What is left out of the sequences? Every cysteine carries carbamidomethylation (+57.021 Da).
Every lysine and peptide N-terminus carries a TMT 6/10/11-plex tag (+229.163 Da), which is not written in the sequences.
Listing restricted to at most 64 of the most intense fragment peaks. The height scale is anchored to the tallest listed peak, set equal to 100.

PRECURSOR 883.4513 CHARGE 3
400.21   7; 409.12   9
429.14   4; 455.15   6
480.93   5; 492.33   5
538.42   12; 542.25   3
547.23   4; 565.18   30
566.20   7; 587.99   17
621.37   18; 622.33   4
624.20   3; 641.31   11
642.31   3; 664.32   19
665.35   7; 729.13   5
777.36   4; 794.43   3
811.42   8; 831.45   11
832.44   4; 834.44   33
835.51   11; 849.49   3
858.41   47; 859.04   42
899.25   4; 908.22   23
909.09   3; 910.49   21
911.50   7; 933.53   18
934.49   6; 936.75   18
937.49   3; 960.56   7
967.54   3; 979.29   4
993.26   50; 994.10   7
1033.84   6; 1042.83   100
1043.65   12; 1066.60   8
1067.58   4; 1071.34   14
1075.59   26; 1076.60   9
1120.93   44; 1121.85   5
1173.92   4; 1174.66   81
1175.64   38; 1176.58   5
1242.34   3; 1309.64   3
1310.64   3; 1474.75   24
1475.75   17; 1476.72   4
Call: YVEPIEDVPCGNIVGLVGVDQF, probability 0.99
Formula: C117[13C]4H187N26[15N]O37S
Calculated monoisotopic mass: 2647.3406 Da
Explained intensity: 78%
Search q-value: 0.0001
Protein: Elongation factor 2 (Eef2, P05197)
Location: 457-478
Specificity: one end was not made by the enzyme
Assigned peaks:
* 409.12 = y3
* 492.33 = b2
* 538.42 = b7^2+
* 547.23 = y5-H2O
* 565.18 = y5
* 566.20 = y5 isotope
* 587.99 = b8^2+
* 621.37 = b3
* 622.33 = b3 isotope
* 664.32 = y6
* 665.35 = y6 isotope
* 777.36 = y7
* 831.45 = b5
* 832.44 = b5 isotope
* 834.44 = y8
* 835.51 = y8 isotope
* 849.49 = b13-H2O^2+
* 858.41 = b13^2+
* 908.22 = b14^2+
* 933.53 = y9
* 934.49 = y9 isotope
* 936.75 = b15^2+
* 960.56 = b6
* 993.26 = b16^2+
* 1042.83 = b17^2+
* 1071.34 = b18^2+
* 1075.59 = b7
* 1076.60 = b7 isotope
* 1120.93 = b19^2+
* 1174.66 = b8
* 1175.64 = b8 isotope
* 1242.34 = b21^2+
* 1474.75 = y14
* 1475.75 = y14 isotope

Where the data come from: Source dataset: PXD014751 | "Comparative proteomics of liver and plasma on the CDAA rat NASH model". Sample species: Rattus norvegicus. Experimental condition: strain: Han Wistar (RjHan:WI); time: 12 weeks on diet; diet: CDAA and CSAA animals mixed in one TMT plex. Enzyme: trypsin. Which instrument and fragmentation? Orbitrap Fusion Lumos and CID. Fragments were measured at unit resolution, so match them within 0.5 m/z.